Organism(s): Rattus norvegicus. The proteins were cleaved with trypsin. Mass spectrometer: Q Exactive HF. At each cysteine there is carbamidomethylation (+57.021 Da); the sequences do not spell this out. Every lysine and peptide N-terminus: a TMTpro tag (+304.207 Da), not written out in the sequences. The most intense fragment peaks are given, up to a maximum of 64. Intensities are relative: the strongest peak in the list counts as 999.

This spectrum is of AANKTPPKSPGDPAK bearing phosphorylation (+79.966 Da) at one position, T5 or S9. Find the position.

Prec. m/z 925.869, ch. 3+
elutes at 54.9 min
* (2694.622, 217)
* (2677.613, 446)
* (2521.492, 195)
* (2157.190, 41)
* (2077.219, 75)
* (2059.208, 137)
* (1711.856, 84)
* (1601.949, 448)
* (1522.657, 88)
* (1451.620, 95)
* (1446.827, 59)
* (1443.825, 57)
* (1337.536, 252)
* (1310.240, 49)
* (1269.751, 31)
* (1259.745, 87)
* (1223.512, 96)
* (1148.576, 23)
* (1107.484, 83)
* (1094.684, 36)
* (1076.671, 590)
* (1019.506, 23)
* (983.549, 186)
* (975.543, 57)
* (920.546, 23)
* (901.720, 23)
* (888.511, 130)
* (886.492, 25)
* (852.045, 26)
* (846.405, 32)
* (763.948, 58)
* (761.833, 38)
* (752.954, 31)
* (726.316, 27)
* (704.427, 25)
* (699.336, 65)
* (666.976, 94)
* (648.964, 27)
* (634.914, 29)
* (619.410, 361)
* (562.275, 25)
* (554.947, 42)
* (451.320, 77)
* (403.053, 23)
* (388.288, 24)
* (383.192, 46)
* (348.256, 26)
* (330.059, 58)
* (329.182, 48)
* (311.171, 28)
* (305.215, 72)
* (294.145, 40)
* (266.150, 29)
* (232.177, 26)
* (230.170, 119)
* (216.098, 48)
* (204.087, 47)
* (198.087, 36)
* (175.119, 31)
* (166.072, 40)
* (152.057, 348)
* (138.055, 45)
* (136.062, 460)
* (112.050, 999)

Compatible with y9(2+) at 752.954, y7 at 975.543 and y10 at 1601.949: T5. Not compatible: S9. The modification resides on T5; written in full, AANKT[+79.9663]PPKSPGDPAK.

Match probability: 99%
What each peak is: 451.320 y1, 619.410 y3, 888.511 y6, 975.543 y7, 704.427 y8(2+), 752.954 y9(2+), 1601.949 y10, 2157.190 b12, 1076.671 b5-98, 852.045 b8-98(2+), 2059.208 b12-98, 348.256 a1, 886.492 PKSPGD internal, 305.215 whole tag